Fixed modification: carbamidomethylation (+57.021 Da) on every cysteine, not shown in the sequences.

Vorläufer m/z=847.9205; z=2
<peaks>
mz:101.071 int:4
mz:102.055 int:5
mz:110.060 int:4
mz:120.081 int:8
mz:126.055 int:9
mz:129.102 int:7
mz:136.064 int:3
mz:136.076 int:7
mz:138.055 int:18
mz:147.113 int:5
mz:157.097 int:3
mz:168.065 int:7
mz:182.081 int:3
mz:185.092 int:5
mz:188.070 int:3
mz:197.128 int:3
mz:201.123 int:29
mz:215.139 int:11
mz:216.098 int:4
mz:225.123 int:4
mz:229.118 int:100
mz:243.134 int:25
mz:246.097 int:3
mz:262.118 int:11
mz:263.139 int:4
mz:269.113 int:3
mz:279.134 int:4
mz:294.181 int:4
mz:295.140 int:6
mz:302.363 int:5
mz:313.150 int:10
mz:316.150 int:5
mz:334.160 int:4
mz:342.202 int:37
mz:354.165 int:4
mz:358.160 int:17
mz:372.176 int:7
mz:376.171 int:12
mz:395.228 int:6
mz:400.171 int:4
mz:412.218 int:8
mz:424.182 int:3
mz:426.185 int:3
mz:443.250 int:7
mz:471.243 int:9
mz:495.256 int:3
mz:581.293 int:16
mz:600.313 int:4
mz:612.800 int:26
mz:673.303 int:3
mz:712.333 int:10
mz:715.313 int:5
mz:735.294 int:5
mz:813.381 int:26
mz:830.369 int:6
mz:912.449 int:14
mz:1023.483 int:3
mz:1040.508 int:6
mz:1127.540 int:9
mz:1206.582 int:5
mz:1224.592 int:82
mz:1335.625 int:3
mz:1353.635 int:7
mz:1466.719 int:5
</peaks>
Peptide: VELEPSQVTMGETFK
ID confidence: 99%
Modified residues: none | Molecular formula: C74H119N17O26S | Calculated mass: 1693.8233 Da | Cleavages seen: 12 of 14 | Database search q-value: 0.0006 | Observed mass: 1693.826 Da
Fragment assignments: Imm-Q (101.071), Imm-E (102.055), Imm-F (120.081), y1-H2O (129.102), y1 (147.113), PS-CO internal (157.097), PS internal (185.092), a2 (201.123), EL-CO internal (215.139), SQ internal (216.098), EL-H2O internal (225.123), b2 (229.118), EL internal (243.134), y2 (294.181), PSQ-H2O internal (295.140), PSQ internal (313.150), b3 (342.202), ELE-H2O internal (354.165), ELE internal (372.176), y3 (395.228), PSQV internal (412.218), a4 (443.250), b4 (471.243), y5 (581.293), y11^2+ (612.800), y6 (712.333), y7 (813.381), y8 (912.449), y9-NH3 (1023.483), y9 (1040.508), y10 (1127.540), y11-H2O (1206.582), y11 (1224.592), y12-H2O (1335.625), y12 (1353.635), y13 (1466.719)

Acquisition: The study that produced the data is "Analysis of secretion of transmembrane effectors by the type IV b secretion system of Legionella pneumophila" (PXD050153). This sample is of Legionella pneumophila origin. Protein cleavage by trypsin. Fragmentation was carried out by HCD, with Q Exactive as the instrument.